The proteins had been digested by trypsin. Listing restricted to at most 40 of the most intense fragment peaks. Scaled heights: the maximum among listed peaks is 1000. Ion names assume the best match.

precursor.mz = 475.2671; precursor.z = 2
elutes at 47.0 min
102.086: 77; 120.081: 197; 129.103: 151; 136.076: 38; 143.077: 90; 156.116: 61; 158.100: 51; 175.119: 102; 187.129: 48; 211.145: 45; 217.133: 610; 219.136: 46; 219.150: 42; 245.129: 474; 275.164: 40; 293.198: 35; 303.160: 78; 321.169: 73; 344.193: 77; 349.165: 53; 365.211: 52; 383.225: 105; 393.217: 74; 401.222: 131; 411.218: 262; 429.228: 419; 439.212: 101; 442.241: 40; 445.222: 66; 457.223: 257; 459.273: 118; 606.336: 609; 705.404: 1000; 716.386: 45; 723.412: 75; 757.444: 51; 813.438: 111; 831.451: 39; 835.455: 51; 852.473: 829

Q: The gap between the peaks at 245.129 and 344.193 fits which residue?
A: Gap of 99.064 observed, consistent with residue mass 99.068 for valine (V).

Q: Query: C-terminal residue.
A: Residue: arginine (R).

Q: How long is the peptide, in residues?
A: Peptide length = 8 residues.

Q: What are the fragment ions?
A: y1 +R 175.119; y5 606.336; y6 +V 705.404; y7 +F 852.473; b2 +PF 245.129; b3 +V 344.193; y4-NH3 442.241; a2 217.133; F immonium 120.081

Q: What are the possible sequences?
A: PFVFNLGR
Estimated probability: 0.99

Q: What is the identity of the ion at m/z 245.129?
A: m/z 245.129 is due to b2, that is, the first 2 residues (PF), charge 1+.

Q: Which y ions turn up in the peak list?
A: y1, y5, y6 and y7.